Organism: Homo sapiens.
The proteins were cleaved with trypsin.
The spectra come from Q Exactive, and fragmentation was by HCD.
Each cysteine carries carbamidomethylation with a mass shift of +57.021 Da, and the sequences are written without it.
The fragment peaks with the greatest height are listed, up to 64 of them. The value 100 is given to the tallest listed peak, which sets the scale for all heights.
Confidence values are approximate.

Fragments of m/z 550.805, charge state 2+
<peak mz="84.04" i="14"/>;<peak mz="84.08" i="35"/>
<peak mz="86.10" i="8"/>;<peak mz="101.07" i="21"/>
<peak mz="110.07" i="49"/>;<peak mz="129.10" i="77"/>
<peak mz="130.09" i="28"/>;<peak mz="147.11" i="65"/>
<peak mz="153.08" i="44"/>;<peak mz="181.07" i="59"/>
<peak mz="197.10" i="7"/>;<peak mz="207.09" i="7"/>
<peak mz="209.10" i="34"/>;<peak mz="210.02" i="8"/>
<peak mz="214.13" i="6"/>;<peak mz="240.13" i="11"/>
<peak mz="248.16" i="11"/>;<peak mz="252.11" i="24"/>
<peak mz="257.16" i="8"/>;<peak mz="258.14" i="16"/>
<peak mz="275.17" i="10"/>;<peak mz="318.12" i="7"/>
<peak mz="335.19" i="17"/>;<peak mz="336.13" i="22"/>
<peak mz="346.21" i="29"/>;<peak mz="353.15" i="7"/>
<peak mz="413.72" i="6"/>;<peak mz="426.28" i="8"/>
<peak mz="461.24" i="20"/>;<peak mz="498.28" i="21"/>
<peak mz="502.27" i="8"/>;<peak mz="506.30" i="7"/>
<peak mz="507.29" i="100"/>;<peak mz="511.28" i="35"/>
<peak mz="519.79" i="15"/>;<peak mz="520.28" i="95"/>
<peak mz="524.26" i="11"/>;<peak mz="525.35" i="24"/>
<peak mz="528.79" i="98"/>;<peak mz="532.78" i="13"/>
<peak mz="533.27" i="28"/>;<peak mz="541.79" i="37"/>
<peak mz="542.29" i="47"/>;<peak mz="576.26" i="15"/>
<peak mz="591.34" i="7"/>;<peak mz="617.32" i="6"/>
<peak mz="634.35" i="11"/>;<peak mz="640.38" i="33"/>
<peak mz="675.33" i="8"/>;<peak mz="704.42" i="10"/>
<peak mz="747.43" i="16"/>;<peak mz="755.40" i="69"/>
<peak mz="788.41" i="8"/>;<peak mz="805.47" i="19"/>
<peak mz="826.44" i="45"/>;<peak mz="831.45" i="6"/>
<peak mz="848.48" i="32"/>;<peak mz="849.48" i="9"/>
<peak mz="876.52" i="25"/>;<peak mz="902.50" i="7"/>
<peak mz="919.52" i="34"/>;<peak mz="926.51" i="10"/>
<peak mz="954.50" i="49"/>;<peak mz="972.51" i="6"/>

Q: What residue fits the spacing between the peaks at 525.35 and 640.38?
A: The residue mass of asparagine (N) with deamidation is 115.03, which matches the gap of 115.03.

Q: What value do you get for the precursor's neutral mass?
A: The value is 1099.595 Da, the product of (m/z − 1.00728) and 2.

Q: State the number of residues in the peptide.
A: Residue count: 10.

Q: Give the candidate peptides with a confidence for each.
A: GRVLVN[Deamidated]DAQK
Confidence in the match: 99%

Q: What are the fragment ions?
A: {"147.11": "y_1", "275.17": "y_2", "346.21": "y_3", "461.24": "y_4", "576.26": "y_5", "675.33": "y_6", "788.41": "y_7", "214.13": "b_2", "426.28": "b_4", "525.35": "b_5", "640.38": "b_6", "755.40": "b_7", "826.44": "b_8", "413.72": "b_8^2", "954.50": "b_9", "129.10": "y_1-H2O", "130.09": "y_1-NH3", "257.16": "y_2-H2O", "258.14": "y_2-NH3", "197.10": "b_2-NH3", "926.51": "a_9", "542.29": "parent-NH3^2", "84.04": "Q-NH3 immonium", "84.08": "K-NH3 immonium", "86.10": "L/I immonium", "101.07": "Q immonium"}

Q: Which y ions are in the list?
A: y1, y2, y3, y4, y5, y6 and y7.

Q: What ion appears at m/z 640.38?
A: It is b_6 at m/z 640.38: the first 6 residues (GRVLVN), charge 1+.